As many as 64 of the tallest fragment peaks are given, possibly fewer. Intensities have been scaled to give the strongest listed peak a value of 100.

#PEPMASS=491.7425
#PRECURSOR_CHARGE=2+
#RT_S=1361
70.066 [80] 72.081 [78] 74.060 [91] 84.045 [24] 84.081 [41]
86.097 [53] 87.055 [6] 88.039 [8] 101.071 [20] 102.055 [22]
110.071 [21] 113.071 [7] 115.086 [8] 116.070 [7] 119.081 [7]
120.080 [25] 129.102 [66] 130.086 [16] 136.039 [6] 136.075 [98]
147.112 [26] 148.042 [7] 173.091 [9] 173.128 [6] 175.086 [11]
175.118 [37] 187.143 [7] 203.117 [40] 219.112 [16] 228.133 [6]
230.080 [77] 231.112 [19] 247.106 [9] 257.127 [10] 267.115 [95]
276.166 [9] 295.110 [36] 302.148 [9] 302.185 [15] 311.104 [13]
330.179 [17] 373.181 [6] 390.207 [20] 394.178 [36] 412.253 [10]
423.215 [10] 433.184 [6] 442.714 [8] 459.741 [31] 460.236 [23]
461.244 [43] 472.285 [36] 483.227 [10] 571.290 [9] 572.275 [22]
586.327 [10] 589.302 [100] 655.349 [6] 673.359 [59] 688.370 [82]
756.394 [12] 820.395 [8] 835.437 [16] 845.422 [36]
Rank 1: M(+15.99)FVQANTR
Confidence: 99%
Modifications: oxidation on M1; Chemical formula: C41H67N13O13S; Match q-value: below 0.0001; Protein match: Dipeptidyl peptidase 3 (DPP3, A0A671VIP8); Residues: 672-679; Taxon: Sparus aurata; Observed mass: 981.470 Da; Order not fixed by the main ion series: none
Annotated peaks: 72.08 = V immonium, 74.06 = T immonium, 84.05 = Q-NH3 immonium, 87.06 = N immonium, 101.07 = Q immonium, 120.08 = F immonium, 175.12 = y1, 231.11 = b2-CH4SO, 267.12 = a2, 276.17 = y2, 295.11 = b2, 330.18 = b3-CH4SO, 373.18 = y3-NH3, 390.21 = y3, 394.18 = b3, 459.74 = p-CH4SO++, 461.24 = y4, 483.23 = p-NH3++, 571.29 = y5-H2O, 572.28 = y5-NH3, 589.30 = y5, 688.37 = y6, 835.44 = y7

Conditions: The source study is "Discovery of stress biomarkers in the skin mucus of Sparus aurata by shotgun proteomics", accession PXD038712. Organism(s): Sparus aurata. Sample conditions: material: skin mucus; treatment: hypoxia. Peptides were generated by digestion with trypsin. Acquisition instrument: Q Exactive.